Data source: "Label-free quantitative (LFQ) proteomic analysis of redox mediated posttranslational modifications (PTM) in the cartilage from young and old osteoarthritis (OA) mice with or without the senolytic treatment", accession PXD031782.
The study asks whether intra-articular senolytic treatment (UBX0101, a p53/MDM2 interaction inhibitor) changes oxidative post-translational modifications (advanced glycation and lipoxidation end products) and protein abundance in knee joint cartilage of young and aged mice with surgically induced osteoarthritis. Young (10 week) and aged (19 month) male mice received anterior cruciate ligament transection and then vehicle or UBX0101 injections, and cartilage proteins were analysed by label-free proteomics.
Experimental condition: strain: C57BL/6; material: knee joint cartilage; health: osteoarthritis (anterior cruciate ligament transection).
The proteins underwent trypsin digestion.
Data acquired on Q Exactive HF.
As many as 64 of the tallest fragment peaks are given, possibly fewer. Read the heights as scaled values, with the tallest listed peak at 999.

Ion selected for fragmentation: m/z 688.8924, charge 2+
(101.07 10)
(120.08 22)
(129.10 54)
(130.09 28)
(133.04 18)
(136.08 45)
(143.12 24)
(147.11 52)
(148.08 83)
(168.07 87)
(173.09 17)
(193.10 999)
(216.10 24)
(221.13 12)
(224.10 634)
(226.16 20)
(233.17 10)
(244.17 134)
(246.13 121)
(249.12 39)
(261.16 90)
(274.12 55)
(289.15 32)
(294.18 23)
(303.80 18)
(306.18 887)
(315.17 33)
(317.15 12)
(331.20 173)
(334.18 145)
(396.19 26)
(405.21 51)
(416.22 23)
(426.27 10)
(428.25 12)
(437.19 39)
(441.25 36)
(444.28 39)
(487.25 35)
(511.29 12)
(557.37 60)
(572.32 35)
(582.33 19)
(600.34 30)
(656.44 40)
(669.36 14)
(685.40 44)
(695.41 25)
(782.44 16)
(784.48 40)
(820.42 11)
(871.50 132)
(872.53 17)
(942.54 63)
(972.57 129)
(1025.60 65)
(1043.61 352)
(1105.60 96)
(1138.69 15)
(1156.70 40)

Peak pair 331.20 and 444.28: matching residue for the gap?
The distance between the peaks is 113.08, which fits the residue mass of leucine or isoleucine (L/I), 113.08.

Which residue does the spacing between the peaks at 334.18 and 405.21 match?
The gap amounts to 71.03; the matching residue is alanine (A) at residue mass 71.04.

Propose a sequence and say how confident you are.
(cam)-YLATSQVLLSPK 0.85

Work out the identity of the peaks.
193.10  a1
306.18  a2
1043.61  y10
331.20  y3
334.18  b2
244.17  y2
972.57  y9
1025.60  y10-H2O
557.37  y5
129.10  y1-H2O
147.11  y1
405.21  b3
136.08  imm(Y)
656.44  y6
1156.70  y11
444.28  y4
315.17  int SQV
130.09  y1-NH3
216.10  int SQ
416.22  int TSQV
226.16  y2-H2O
173.09  int AT
1138.69  y11-H2O
428.25  int SQVL
317.15  int TSQ
820.42  b7
426.27  y4-H2O
101.07  imm(Q)

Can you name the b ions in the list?
b2, b3 and b7.

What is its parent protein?
Immunoglobulin heavy constant mu (Ighm, P01872), residues 65 to 76.

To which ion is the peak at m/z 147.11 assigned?
What appears at m/z 147.11 is y1, namely the last residue (K), charge 1+.

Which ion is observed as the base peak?
The peak at m/z 193.10 is assigned to a1, which represents the first residue (Y), charge 1+, minus CO.